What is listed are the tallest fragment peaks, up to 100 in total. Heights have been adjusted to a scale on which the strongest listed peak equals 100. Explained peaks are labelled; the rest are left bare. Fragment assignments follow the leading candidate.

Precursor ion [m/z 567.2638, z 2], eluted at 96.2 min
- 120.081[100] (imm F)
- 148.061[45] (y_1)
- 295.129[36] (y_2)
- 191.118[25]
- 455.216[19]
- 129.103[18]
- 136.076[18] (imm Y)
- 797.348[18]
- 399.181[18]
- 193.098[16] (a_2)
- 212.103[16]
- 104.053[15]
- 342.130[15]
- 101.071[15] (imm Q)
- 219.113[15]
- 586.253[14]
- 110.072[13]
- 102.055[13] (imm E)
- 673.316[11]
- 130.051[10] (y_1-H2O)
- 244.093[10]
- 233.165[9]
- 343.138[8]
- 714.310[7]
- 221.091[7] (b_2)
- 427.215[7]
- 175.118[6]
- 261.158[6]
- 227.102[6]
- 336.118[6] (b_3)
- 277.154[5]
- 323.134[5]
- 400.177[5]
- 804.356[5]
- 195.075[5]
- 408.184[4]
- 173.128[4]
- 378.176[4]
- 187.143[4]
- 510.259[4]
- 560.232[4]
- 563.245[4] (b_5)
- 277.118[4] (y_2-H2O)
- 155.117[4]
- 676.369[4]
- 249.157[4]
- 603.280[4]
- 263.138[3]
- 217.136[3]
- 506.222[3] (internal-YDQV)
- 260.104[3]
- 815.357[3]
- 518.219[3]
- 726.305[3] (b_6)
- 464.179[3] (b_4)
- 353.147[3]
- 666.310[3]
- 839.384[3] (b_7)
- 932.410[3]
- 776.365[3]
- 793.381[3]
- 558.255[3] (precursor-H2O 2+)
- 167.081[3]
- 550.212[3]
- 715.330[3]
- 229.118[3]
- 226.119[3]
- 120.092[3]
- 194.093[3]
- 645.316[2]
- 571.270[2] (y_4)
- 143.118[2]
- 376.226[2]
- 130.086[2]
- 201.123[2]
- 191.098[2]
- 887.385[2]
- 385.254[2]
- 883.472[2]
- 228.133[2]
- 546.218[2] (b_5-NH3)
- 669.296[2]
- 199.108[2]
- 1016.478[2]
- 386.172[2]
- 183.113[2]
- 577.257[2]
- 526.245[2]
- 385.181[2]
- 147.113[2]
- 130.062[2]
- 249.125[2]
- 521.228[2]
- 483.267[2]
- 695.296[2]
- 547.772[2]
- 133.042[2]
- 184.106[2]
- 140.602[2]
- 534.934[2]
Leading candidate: GYDQVYLFE
Match probability: 0.99
Elemental formula: C54H72N10O17
Theoretical neutral mass: 1132.5077 Da
Precursor error: +4.7 ppm
Intensity explained: 41%
Bond coverage: 7 of 8

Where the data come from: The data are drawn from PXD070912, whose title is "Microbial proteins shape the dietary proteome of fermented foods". Metaproteomic survey of 17 fermented foods, each analysed in triplicate, to measure how much microbial protein contributes to the food proteome. This subset holds three tempeh runs. Recorded for this sample: material: tempeh; extract: SDS lysate, S-Trap tryptic peptides. Proteins were cut into peptides with trypsin. Precursors were fragmented using HCD; instrument: Orbitrap Exploris 480.